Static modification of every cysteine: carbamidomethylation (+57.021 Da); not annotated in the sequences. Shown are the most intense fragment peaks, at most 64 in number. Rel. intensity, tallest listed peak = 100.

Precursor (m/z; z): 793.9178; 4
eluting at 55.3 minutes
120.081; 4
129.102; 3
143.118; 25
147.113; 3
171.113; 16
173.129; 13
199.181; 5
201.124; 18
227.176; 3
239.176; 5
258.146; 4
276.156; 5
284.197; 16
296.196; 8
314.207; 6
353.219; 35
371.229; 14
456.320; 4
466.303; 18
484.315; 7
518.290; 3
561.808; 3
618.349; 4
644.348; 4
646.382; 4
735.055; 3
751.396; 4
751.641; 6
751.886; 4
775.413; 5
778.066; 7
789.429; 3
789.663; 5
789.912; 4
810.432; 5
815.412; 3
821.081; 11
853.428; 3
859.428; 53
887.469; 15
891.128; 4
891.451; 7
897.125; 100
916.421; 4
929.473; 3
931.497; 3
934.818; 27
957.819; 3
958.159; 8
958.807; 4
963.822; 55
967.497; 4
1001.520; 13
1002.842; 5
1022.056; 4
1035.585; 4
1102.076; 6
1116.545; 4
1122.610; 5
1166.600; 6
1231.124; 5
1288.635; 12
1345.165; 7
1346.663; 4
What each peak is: {"y1": 147.113, "y2": 276.156, "y4": 518.290, "y5": 646.382, "y6": 775.413, "y8": 1035.585, "y9": 1122.610, "y9++": 561.808, "y10++": 618.349, "y14++": 810.432, "y16++": 887.469, "y18++": 1022.056, "y19++": 1102.076, "y19+++": 735.055, "y20++": 1166.600, "y20+++": 778.066, "y21++": 1231.124, "y21+++": 821.081, "y22++": 1288.635, "y22+++": 859.428, "y23++": 1345.165, "y23+++": 897.125, "y24+++": 934.818, "y25+++": 963.822, "y26+++": 1001.520, "y26++++": 751.396, "b2": 171.113, "b3": 284.197, "b4": 371.229, "b5": 484.315, "y1-H2O": 129.102, "y2-H2O": 258.146, "b4-H2O": 353.219, "b5-H2O": 466.303, "a2": 143.118, "a5": 456.320, "parent-NH3++++": 789.663, "internal IS-CO": 173.129, "internal II-CO": 199.181, "internal IS": 201.124, "internal II": 227.176, "internal IIS-H2O": 296.196, "internal IIS": 314.207, "F immonium": 120.081, "y26++++ isotope": 751.641, "y26++++ 2nd isotope": 751.886, "parent-NH3++++ isotope": 789.912}
Possible sequences:
- GIISILDEECIRPGPATDLSFLEKLEEK	0.99
Chemical formula: C140H230N34O47S; Calculated monoisotopic mass: 3171.6373 Da; Error: +1.5 ppm; Explained intensity: 89%; Cleavages seen: 19 of 27; Neutral mass: 3171.642 Da

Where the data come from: Recorded for this sample: run type: standard. How were the ions fragmented? By HCD. Material: synthetic peptides.